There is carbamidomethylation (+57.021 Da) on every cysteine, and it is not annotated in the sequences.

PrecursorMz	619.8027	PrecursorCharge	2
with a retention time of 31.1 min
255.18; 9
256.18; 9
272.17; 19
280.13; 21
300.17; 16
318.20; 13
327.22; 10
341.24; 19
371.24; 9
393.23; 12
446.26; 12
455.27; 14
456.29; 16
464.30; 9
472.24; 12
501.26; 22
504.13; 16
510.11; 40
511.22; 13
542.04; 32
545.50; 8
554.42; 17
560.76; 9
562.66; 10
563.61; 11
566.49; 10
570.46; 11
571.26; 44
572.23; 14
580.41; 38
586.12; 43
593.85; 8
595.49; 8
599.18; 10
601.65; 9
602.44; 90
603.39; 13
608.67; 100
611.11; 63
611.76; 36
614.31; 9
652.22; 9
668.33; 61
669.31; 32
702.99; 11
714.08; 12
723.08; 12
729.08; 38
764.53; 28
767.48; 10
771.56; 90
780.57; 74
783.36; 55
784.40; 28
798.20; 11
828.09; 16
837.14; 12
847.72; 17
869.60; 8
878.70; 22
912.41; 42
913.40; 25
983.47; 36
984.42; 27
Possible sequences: {"VGVAEDPVTGSAH": 0.99}
Explained intensity: 37%; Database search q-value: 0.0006; Cleavage: one end was not made by the enzyme
Labelled peaks: b3 256.18; b4 327.22; y4 371.24; b5 456.29; y5 472.24; y11^2 542.04; y12^2 570.46; y6 571.26; y6 M+1 572.23; p-H2O^2 611.11; p-NH3^2 611.76; y7 668.33; y7 M+1 669.31; b8 767.48; y8 783.36; y8 M+1 784.40; y9 912.41; y9 M+1 913.40; y10 983.47; y10 M+1 984.42

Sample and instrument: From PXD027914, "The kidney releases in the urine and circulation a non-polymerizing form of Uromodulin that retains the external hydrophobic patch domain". Sampled organism(s): Homo sapiens. Sample conditions: method: Orbitrap Fusion Lumos, chymotrypsin digest, CID. Enzyme used for proteolysis: chymotrypsin. Fragmentation mode: CID. Fragment tolerance: 0.5 m/z.